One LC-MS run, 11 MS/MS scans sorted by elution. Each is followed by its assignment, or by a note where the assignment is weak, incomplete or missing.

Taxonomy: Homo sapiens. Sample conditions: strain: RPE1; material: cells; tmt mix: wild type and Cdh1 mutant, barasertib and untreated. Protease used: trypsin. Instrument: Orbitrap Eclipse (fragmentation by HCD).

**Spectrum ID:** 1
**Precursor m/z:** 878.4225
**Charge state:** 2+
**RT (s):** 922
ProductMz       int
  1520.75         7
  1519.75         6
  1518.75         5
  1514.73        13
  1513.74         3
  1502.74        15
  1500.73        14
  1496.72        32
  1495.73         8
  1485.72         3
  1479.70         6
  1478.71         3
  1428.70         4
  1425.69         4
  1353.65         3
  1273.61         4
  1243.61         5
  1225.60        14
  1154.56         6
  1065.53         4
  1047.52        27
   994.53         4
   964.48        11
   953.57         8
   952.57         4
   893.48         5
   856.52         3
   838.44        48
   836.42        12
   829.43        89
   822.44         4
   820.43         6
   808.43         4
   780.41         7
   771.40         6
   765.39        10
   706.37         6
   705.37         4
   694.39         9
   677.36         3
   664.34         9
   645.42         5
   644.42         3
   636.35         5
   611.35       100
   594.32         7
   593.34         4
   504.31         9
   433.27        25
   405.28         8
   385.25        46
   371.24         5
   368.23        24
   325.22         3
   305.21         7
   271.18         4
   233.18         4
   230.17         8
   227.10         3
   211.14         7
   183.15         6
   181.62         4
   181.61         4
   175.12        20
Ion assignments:
- y1, 175.12
- y3, 385.25
- y5, 611.35
- b1, 433.27
- b2, 504.31
- b3, 664.34
- b4, 765.39
- b5, 836.42
- b6, 964.48
- y2-NH3, 271.18
- y3-NH3, 368.23
- y5-H2O, 593.34
- y5-NH3, 594.32
- y6-H3PO4, 694.39
- y7-H3PO4, 822.44
- y8-H3PO4, 893.48
- y9-H3PO4, 994.53
- y10-H3PO4, 1154.56
- y11-H3PO4, 1225.60
- b7-H3PO4, 1047.52
- b9-H3PO4, 1273.61
- a1, 405.28
- a3, 636.35
- a5, 808.43
- prec-H3PO4++, 829.43
- int(PL-CO), 183.15
- int(PL), 211.14
- int(PE), 227.10
- tag ion, 305.21
Peptide call: [TMTpro]-QAC[Carbamidomethyl]TAQT[Phospho]PEPLR (confident)
Monoisotopic mass: 1754.8347 Da
Matched intensity: 64%
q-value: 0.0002
Protein: Ras GTPase-activating-like protein IQGAP3 (IQGAP3, Q86VI3)

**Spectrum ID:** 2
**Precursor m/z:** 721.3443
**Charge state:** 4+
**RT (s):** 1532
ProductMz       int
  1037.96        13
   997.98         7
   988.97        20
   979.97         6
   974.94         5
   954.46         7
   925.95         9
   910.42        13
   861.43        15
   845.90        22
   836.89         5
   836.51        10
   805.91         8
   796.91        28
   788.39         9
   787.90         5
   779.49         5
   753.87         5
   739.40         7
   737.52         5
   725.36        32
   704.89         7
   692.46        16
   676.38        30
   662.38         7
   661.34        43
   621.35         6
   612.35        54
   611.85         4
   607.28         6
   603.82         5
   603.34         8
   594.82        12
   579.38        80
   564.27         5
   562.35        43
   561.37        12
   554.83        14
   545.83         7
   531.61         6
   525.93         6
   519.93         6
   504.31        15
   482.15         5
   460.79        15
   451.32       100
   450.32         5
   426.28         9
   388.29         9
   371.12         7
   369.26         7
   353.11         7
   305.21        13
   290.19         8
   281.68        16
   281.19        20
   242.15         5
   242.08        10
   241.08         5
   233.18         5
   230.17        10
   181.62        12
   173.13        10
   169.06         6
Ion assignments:
- y1, 451.32
- y2, 579.38
- y2++, 290.19
- y3, 692.46
- y4, 779.49
- y5, 836.51
- b1, 737.52
- b1++, 369.26
- b2++, 426.28
- b5++, 603.82
- b6++, 661.34
- b7++, 725.36
- b8++, 753.87
- y2-H2O, 561.37
- y2-NH3, 562.35
- y2-NH3++, 281.68
- b3-H3PO4++, 460.79
- b4-H3PO4++, 504.31
- b5-H3PO4++, 554.83
- b5-H2O++, 594.82
- b6-H3PO4++, 612.35
- b7-H3PO4++, 676.38
- b8-H3PO4++, 704.89
- b9-H3PO4++, 788.39
- b10-H3PO4++, 845.90
- b11-H3PO4++, 910.42
- b12-H3PO4++, 974.94
- int(LQ), 242.15
- tag ion, 305.21
Peptide call: [TMTpro]-K[TMTpro]NS[Phospho]STDQGS[Phospho]DEEGSLQK[TMTpro] (fairly confident) or [TMTpro]-K[TMTpro]NSS[Phospho]TDQGS[Phospho]DEEGSLQK[TMTpro] (doubtful)
Monoisotopic mass: 2881.3565 Da
Matched intensity: 67%
Protein: General transcription factor 3C polypeptide 1 (GTF3C1, Q12789)

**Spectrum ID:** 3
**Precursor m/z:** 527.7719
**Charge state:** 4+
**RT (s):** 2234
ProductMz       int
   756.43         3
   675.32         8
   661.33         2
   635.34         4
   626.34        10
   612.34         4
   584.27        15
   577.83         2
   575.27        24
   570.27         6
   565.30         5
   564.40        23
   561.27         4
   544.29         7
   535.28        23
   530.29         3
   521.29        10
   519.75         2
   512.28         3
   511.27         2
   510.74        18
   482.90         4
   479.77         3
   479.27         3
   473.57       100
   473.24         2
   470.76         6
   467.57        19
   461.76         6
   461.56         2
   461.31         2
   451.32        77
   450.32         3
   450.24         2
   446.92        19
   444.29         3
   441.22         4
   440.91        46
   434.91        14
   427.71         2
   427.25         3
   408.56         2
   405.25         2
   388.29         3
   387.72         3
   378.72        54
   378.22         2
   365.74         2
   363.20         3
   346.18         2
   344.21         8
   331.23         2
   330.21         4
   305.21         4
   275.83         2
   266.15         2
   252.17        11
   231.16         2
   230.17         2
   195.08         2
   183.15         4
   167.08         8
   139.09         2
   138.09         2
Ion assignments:
- y1, 451.32
- y2, 564.40
- y3++, 331.23
- b1, 461.31
- b1++, 231.16
- b3++, 344.21
- b4++, 427.71
- b6++, 519.75
- b7++, 584.27
- y4-H3PO4++, 365.74
- b4-H3PO4, 756.43
- b4-H3PO4++, 378.72
- b5-H3PO4++, 427.25
- b6-H3PO4++, 470.76
- b6-H2O++, 510.74
- b7-H3PO4++, 535.28
- b7-H2O++, 575.27
- b9-H3PO4++, 675.32
- tag ion, 305.21
Peptide call: [TMTpro]-RPES[Phospho]PSEIS[Phospho]PIK[TMTpro] (confident)
Monoisotopic mass: 2107.0613 Da
Matched intensity: 45%
Protein: Wings apart-like protein homolog (WAPL, Q7Z5K2)

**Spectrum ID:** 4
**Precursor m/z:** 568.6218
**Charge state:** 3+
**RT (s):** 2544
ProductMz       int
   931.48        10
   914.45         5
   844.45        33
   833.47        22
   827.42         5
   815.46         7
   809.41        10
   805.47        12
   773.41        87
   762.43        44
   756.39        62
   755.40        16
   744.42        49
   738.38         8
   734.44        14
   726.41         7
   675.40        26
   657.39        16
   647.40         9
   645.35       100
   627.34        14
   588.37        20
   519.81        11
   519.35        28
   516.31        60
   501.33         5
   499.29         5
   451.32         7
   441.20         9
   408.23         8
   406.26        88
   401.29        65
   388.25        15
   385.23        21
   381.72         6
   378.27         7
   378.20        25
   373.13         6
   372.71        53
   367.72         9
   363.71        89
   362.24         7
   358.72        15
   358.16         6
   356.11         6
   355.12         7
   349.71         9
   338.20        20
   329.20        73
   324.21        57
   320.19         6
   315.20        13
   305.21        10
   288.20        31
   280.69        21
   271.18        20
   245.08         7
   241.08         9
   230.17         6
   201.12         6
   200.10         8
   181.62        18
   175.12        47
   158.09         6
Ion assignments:
- y1, 175.12
- y2, 288.20
- y3, 401.29
- y4, 516.31
- y5, 645.35
- y6, 773.41
- y7, 844.45
- y8, 931.48
- b1, 406.26
- b2, 519.35
- y1-NH3, 158.09
- y2-NH3, 271.18
- y4-NH3, 499.29
- y5-H2O, 627.34
- y6-H2O, 755.40
- y6-NH3, 756.39
- y6-H2O++, 378.20
- y7-NH3, 827.42
- y8-NH3, 914.45
- b2-H2O, 501.33
- b3-H3PO4, 588.37
- b4-H3PO4, 675.40
- b5-H3PO4, 762.43
- b6-H3PO4, 833.47
- a1, 378.27
- int(AQ), 200.10
- int(ED), 245.08
- int(QED-H2O), 355.12
- int(EDI), 358.16
- int(QED), 373.13
- tag ion, 305.21
Peptide call: [TMTpro]-TLS[Phospho]SSAQEDIIR (leaning) or [TMTpro]-TLSS[Phospho]SAQEDIIR (doubtful)
Protein: SH2 domain-containing protein 4A (SH2D4A, Q9H788)

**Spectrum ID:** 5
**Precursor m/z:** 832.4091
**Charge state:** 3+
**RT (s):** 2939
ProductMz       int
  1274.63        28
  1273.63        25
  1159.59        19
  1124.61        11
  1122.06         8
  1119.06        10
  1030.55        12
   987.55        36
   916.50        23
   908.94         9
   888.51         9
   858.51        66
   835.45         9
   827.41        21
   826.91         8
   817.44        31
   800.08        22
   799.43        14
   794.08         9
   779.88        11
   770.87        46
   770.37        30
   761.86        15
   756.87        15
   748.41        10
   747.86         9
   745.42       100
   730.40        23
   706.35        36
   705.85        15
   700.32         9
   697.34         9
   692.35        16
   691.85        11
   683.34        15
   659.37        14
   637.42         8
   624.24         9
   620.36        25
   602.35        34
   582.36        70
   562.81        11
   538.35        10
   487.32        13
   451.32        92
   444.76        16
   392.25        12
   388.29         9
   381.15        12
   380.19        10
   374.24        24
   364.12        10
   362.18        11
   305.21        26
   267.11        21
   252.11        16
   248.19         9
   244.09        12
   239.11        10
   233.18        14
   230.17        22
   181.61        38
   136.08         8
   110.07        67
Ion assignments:
- y1, 451.32
- y2, 582.36
- y3, 745.42
- y4, 858.51
- y5, 987.55
- y6, 1124.61
- y6++, 562.81
- b3, 700.32
- b2-H3PO4, 487.32
- b3-H3PO4, 602.35
- b4-H3PO4, 659.37
- b5-H3PO4, 730.40
- b6-H3PO4, 817.44
- b7-H3PO4, 916.50
- b8-H3PO4, 1030.55
- b9-H3PO4, 1159.59
- b10-H3PO4, 1273.63
- b11-H3PO4++, 705.85
- b12-H3PO4++, 770.37
- b13-H3PO4++, 826.91
- int(HE-CO), 239.11
- int(NE), 244.09
- int(NH), 252.11
- int(HE), 267.11
- int(HEI-H2O), 362.18
- int(HEI), 380.19
- int(ENH), 381.15
- H immonium, 110.07
- Y immonium, 136.08
- tag ion, 305.21
- b12-H3PO4++ iso1, 770.87
- b10-H3PO4 iso1, 1274.63
Peptide call: [TMTpro]-S[Phospho]LDGASVNENHEIYMK[TMTpro] (fairly confident)
Monoisotopic mass: 2494.2060 Da
Matched intensity: 66%

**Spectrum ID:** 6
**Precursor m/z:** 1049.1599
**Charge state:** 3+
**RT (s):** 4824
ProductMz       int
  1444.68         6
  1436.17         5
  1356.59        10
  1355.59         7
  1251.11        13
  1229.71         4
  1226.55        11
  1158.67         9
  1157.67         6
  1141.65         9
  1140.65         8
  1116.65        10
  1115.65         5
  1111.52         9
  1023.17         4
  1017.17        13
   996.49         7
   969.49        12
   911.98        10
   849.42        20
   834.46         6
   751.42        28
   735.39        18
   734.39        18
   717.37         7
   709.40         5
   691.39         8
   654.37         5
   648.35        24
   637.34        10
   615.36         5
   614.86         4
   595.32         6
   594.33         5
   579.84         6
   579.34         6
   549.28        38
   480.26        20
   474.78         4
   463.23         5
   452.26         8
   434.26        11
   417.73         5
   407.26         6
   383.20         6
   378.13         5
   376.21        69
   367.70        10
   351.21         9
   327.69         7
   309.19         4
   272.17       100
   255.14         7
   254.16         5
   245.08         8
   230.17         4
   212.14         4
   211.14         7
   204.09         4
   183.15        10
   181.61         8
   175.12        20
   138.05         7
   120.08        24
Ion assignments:
- y1, 175.12
- y2, 272.17
- y5, 654.37
- y5++, 327.69
- y6, 751.42
- y6++, 376.21
- b1, 434.26
- b2, 549.28
- b3, 648.35
- b4, 735.39
- b5, 849.42
- b6, 996.49
- b7, 1111.52
- b8, 1226.55
- b9, 1355.59
- y2-H2O, 254.16
- y2-NH3, 255.14
- y3-H2O, 383.20
- y5-NH3, 637.34
- y6-NH3, 734.39
- y6-NH3++, 367.70
- y7-H3PO4, 834.46
- y7-H3PO4++, 417.73
- y10-H3PO4, 1157.67
- y10-H3PO4++, 579.34
- y11-H3PO4++, 614.86
- b4-H2O, 717.37
- int(PI-CO), 183.15
- int(PI), 211.14
- int(DE), 245.08
- int(PPR), 351.21
- int(FDD), 378.13
- int(PPRE), 480.26
- F immonium, 120.08
- y10-H3PO4++ iso1, 579.84
- y11-H3PO4++ iso1, 615.36
- b9 iso1, 1356.59
Peptide call: [TMTpro]-EDVSNFDDEFTSEAPILT[Phospho]PPREPR (confident)
Monoisotopic mass: 3144.4613 Da
Matched intensity: 75%
Protein: Serine/threonine-protein kinase N2 (PKN2, Q16513)

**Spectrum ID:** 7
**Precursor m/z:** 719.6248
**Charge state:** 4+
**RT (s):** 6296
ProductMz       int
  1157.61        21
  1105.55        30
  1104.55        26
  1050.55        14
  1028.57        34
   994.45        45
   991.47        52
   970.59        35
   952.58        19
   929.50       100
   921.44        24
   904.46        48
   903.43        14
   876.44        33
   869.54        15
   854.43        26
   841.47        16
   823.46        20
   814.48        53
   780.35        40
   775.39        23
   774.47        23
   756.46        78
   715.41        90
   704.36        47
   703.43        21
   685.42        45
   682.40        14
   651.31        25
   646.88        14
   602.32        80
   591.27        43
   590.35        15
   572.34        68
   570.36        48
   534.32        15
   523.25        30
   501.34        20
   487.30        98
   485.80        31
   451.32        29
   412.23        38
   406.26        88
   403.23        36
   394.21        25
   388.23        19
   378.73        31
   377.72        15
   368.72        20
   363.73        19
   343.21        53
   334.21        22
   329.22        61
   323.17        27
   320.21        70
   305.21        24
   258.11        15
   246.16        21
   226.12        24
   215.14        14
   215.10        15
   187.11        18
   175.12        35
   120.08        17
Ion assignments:
- y1, 175.12
- y3, 388.23
- y4, 487.30
- y5, 602.32
- y6, 715.41
- y7, 814.48
- y8, 929.50
- y9, 1028.57
- y10, 1157.61
- y16++, 904.46
- b1, 406.26
- b5, 854.43
- b3-H3PO4, 572.34
- b4-H3PO4, 685.42
- b5-H3PO4, 756.46
- b6-H3PO4, 869.54
- b7-H3PO4, 970.59
- b7-H2O, 1050.55
- int(VD-CO), 187.11
- int(VD), 215.10
- int(LT), 215.14
- int(PQ), 226.12
- int(EQ), 258.11
- int(PPQ), 323.17
- int(PPQA), 394.21
- int(PPQAE), 523.25
- int(PPQAEQ), 651.31
- tag ion, 305.21
Peptide call: [TMTpro]-TPS[Phospho]LALTPPQAEQEVDVLDVNVR (fairly confident)
Monoisotopic mass: 2874.4701 Da
Matched intensity: 52%
Protein: Neurogenic locus notch homolog protein 2 (NOTCH2, Q04721)

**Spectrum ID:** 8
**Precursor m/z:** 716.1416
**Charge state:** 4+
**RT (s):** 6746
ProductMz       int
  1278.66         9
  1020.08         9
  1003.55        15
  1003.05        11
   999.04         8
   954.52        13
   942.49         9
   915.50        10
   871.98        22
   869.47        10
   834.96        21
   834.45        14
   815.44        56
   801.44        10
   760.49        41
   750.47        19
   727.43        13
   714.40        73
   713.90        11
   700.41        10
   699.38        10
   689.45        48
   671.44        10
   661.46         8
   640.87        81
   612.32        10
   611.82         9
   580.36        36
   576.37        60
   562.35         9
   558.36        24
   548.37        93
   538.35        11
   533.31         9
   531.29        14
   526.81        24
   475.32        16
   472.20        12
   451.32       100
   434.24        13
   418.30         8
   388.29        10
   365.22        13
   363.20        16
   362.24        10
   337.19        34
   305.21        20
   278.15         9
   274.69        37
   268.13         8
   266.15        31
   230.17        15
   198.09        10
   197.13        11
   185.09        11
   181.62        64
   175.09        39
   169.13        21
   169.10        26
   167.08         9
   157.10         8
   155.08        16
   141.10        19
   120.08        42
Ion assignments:
- y1, 451.32
- y2, 580.36
- y3, 727.43
- y12++, 834.45
- b1, 362.24
- b2, 475.32
- b3, 576.37
- b4, 689.45
- b5, 760.49
- y2-H2O, 562.35
- b3-H2O, 558.36
- b4-H2O, 671.44
- a3, 548.37
- a4, 661.46
- prec+++, 954.52
- F immonium, 120.08
- tag ion, 305.21
- y12++ iso1, 834.96
Peptide call: [TMTpro]-GLTLAPGLS[Phospho]PARPLFGSDFEK[TMTpro] (fairly confident)
Monoisotopic mass: 2860.5385 Da
Matched intensity: 39%
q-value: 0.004
Protein: Interferon regulatory factor 2-binding protein 1 (IRF2BP1, Q8IU81)

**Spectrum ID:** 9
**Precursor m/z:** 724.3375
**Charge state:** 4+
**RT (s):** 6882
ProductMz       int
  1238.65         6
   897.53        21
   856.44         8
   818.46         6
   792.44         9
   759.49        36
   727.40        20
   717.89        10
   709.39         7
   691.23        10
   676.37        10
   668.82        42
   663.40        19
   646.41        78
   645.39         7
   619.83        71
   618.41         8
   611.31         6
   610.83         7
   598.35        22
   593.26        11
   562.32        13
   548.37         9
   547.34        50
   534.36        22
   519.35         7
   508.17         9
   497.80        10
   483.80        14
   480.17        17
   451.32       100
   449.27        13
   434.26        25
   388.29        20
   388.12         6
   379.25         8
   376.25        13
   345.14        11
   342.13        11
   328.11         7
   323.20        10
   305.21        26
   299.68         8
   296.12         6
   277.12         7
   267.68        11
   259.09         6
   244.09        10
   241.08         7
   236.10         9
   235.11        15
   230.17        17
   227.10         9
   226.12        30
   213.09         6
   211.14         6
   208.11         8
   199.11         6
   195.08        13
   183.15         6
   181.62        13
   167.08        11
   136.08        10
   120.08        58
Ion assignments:
- y1, 451.32
- y2, 598.35
- y2++, 299.68
- y3, 727.40
- y4, 856.44
- b1, 434.26
- b2, 547.34
- b3, 646.41
- b4, 759.49
- y2-CH4SO, 534.36
- y2-CH4SO++, 267.68
- y3-CH4SO, 663.40
- y3-H2O, 709.39
- y4-CH4SO, 792.44
- a2, 519.35
- a3, 618.41
- int(PED), 342.13
- int(TQD), 345.14
- F immonium, 120.08
- tag ion, 305.21
Peptide call: [TMTpro]-ELVLS[Phospho]S[Phospho]PEDLTQDFEEM[Oxidation]K[TMTpro] (fairly confident)
Monoisotopic mass: 2893.3242 Da
Matched intensity: 49%
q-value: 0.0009
Protein: Microtubule-associated protein 1A (MAP1A, P78559)

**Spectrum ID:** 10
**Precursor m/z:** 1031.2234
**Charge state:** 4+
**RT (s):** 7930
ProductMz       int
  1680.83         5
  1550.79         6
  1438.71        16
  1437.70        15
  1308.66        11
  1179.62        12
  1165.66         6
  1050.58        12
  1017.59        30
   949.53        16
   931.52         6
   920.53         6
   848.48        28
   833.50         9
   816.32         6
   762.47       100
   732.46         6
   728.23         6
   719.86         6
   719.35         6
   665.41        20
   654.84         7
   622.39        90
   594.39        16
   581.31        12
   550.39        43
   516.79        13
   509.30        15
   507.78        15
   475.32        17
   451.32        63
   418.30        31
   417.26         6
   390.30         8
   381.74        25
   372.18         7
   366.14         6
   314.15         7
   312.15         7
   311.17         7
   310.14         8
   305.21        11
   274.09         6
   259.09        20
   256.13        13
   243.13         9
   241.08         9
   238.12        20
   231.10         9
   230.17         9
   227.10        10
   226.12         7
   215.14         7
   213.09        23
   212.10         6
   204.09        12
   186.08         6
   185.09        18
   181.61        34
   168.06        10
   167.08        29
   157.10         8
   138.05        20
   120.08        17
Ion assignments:
- y1, 451.32
- y2, 550.39
- y3, 665.41
- y4, 762.47
- y4++, 381.74
- y5, 833.50
- y5++, 417.26
- y6, 920.53
- y7, 1017.59
- y7++, 509.30
- b1, 418.30
- b2, 475.32
- b3, 622.39
- b5, 848.48
- b6, 949.53
- b7, 1050.58
- b8, 1179.62
- b9, 1308.66
- b10, 1437.70
- b11, 1550.79
- b6-H2O, 931.52
- a1, 390.30
- a3, 594.39
- int(PS-CO), 157.10
- int(PS-H2O), 167.08
- int(PS), 185.09
- int(PD), 213.09
- int(EL-CO), 215.14
- int(PE), 227.10
- int(ET), 231.10
- int(PSA-H2O), 238.12
- int(EE-H2O), 241.08
- int(EL), 243.13
- int(PSA), 256.13
- int(EE), 259.09
- int(PDV), 312.15
- int(EEL), 372.18
- F immonium, 120.08
- tag ion, 305.21
- b10 iso1, 1438.71
Peptide call: [TMTpro]-IGFPETTEEELEEIAS[Phospho]ENS[Phospho]DC[Carbamidomethyl]IFPSAPDVK[TMTpro] (confident)
Monoisotopic mass: 4120.8650 Da
Matched intensity: 78%
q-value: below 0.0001
Protein: Serine-threonine kinase receptor-associated protein (STRAP, Q9Y3F4)

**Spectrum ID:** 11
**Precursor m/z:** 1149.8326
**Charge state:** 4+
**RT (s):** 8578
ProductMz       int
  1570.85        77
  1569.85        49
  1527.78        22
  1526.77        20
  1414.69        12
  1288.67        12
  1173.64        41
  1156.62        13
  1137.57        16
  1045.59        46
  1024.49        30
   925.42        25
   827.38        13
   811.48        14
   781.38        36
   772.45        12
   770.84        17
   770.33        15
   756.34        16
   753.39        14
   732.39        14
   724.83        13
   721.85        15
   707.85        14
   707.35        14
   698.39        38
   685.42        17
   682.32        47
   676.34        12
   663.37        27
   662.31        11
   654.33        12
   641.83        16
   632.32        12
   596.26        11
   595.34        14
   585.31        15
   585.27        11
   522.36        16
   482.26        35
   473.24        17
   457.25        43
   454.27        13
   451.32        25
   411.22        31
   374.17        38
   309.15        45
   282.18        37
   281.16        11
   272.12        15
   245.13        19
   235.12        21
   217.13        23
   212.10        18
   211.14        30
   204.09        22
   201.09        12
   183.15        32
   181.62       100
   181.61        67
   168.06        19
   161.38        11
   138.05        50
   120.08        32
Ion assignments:
- y4, 457.25
- y5, 585.31
- y6, 698.39
- y7, 811.48
- y9, 1045.59
- y10, 1173.64
- y11, 1288.67
- y14, 1569.85
- b3, 663.37
- b10++, 770.33
- y10-NH3, 1156.62
- b4-H2O, 732.39
- b7-H2O++, 596.26
- int(AEA), 272.12
- int(PLA), 282.18
- int(PPN), 309.15
- int(PFE), 374.17
- int(PLAE), 411.22
- int(PFEV), 473.24
- int(PLAEA), 482.26
- int(PNPFE), 585.27
- int(PLAEAI), 595.34
- int(PPNPFE), 682.32
- F immonium, 120.08
- b10++ iso1, 770.84
- y14 iso1, 1570.85
Peptide call: [TMTpro]-RSDSMT[Phospho]FLGC[Carbamidomethyl]IPPNPFEVPLAEAIPLADQPHLLQPNAR (tentative) or [TMTpro]-RSDS[Phospho]MTFLGC[Carbamidomethyl]IPPNPFEVPLAEAIPLADQPHLLQPNAR (doubtful)
Protein: E3 ubiquitin-protein ligase UBR5 (UBR5, O95071)